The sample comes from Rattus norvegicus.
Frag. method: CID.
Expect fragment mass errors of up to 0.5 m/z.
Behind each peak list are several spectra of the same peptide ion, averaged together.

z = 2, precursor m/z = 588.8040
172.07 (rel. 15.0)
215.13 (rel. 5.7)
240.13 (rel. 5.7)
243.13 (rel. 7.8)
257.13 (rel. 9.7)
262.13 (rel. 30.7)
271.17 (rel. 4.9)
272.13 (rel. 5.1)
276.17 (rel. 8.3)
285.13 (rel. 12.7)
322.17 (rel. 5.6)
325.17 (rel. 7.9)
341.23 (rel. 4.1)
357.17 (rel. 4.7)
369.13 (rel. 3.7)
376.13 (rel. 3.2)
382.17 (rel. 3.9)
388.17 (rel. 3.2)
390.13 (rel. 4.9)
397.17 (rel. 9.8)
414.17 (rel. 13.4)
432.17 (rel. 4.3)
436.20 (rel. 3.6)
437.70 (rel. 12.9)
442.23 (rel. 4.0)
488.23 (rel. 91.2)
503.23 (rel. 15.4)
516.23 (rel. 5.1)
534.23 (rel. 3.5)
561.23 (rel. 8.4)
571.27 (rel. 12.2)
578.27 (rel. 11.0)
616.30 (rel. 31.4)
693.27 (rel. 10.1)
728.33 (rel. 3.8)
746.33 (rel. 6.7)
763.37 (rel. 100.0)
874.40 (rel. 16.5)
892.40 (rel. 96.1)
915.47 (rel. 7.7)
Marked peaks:
172.07 b2
257.13 a3
262.13 y2
285.13 b3
382.17 y6(2+)
397.17 b4-NH3
414.17 b4
437.70 y7-H2O(2+)
488.23 y4
503.23 y8(2+)
561.23 b5
616.30 y5
746.33 y6-NH3
763.37 y6
874.40 y7-H2O
892.40 y7
915.47 b8
Likeliest peptide: GNIEFKPESR
Estimated probability: 99%
Modified residues: none
Molecular formula: C51H81N15O17
Share of listed intensity explained: 78%
Cleavages seen: 6 of 9
Source protein: Unconventional myosin-Ib (Myo1b, Q05096)
Position in protein: 282-291
Order not shown by the fragments: G1-N2, P7-E8, S9-R10